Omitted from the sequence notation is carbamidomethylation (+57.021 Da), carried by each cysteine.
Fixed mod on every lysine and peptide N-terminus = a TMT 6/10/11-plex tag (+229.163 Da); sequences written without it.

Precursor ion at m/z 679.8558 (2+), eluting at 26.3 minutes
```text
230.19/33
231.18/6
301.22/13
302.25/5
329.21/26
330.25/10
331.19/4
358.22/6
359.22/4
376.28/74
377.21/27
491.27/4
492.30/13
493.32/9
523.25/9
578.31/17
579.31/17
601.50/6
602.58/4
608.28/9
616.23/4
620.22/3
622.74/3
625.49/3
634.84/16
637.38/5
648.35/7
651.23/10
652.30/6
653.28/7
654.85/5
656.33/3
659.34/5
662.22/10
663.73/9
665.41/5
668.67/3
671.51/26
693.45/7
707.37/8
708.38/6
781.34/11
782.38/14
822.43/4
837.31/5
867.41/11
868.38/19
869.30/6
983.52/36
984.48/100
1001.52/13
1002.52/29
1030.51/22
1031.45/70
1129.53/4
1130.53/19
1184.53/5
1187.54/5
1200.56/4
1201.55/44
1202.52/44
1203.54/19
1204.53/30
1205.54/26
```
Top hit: VYCESDK
How sure: 99%
Modified residues: only the fixed ones
Elemental formula: C53[13C]8H97N11[15N]2O19S
Monoisotopic mass: 1357.6953 Da
Precursor mass error: +1.2 ppm
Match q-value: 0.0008
Taxon: Homo sapiens
Observed mass: 1357.697 Da
Order not fixed by the main ion series: none
What each peak is:
376.28,y1
983.52,b6
377.21,y1 isotope
329.21,b1
1030.51,y6
868.38,b5
578.31,y3
492.30,b2
301.22,a1
867.41,y5
781.34,b4
707.37,y4
358.22,y1-H2O
869.30,b5 isotope
652.30,b3
491.27,y2

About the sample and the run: The sample originates from Homo sapiens. The sample: run type: fraction series; strain: Jurkat; material: cells; health: T-cell acute lymphoblastic leukemia cell line; time: 4 hours; tmt channels: vehicle (DMSO) x3, ALV1 1 µM, ALV2 1 µM; fraction: 5. Digest: trypsin. Fragmentation was carried out by CID, with Orbitrap Fusion Lumos as the instrument. Fragment m/z values are accurate only to about 0.5.